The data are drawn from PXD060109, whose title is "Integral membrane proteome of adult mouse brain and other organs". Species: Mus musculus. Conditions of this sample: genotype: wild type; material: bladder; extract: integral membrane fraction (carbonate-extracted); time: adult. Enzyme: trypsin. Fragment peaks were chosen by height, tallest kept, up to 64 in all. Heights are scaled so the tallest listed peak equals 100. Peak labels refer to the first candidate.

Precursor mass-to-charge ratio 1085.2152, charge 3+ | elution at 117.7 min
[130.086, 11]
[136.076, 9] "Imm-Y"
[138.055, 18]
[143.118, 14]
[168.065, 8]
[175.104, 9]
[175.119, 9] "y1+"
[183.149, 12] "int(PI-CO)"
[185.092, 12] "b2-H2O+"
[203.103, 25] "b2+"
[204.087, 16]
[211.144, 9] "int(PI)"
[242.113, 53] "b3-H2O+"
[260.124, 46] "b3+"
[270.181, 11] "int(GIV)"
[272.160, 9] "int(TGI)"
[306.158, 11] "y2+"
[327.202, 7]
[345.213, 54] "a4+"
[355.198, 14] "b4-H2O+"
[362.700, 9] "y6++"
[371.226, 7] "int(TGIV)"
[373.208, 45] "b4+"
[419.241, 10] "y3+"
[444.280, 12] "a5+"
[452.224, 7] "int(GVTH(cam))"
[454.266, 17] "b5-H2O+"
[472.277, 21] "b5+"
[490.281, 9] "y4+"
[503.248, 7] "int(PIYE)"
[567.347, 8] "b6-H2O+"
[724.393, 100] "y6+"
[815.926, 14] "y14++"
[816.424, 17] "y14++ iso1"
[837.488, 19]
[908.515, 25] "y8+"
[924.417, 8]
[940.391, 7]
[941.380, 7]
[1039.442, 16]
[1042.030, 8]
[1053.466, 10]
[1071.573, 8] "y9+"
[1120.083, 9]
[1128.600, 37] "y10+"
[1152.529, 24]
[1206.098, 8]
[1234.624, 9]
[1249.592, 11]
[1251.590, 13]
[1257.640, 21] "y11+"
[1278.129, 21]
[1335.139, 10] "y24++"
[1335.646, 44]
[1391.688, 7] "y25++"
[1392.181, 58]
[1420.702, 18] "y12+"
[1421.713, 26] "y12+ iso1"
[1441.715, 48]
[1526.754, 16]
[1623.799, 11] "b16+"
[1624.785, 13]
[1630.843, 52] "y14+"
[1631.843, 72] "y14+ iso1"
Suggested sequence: TTGIVLDSGDGVTH(cam)NVPIYEGYALPHAIMR [0.40] / TTGIVLD(cam)SGDGVTHNVPIYEGYALPHAIMR [0.15] / TTGIVLDSGD(cam)GVTHNVPIYEGYALPHAIMR [0.15] / something unlisted [0.30]
Too few site-determining ions to place the modification firmly.